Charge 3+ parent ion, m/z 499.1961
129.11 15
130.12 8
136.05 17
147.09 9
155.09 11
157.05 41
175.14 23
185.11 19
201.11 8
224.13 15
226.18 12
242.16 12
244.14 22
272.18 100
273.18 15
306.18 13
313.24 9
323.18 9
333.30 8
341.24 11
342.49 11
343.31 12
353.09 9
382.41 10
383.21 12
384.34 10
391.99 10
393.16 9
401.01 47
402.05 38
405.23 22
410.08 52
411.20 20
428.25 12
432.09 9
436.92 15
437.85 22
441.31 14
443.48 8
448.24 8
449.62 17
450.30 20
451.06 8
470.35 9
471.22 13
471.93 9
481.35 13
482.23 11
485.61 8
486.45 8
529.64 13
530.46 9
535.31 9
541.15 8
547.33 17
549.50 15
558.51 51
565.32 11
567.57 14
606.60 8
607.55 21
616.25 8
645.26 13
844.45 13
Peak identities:
* 175.14 = y1
* 272.18 = y2
* 185.11 = b2
* 242.16 = b3
* 428.25 = b5
* 616.25 = b7
* 341.24 = y3-H3PO4
* 645.26 = y5-H3PO4
* 485.61 = y8-H3PO4^2
* 224.13 = b3-H2O
* 410.08 = b5-H2O
* 157.05 = a2 or y1-H2O
* 411.20 = b5-H2O isotope
Leading candidate: SPGSVSTHHS(ph)S(ph)PR, probability 85%; or SPGS(ph)VSTHHSS(ph)PR, probability 5%
Chemical formula: C54H88N20O26P2; Monoisotopic mass: 1494.5654 Da; Cleavages seen: 6 of 12; Taxon: Mus musculus; Precursor neutral mass: 1494.566 Da; Order not fixed by the main ion series: S1-P2, S4-V5, S6-T7, H8-S11

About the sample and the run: Sample: Mus musculus. MS instrument: Orbitrap Fusion Lumos. Fragment m/z values are accurate only to about 0.5.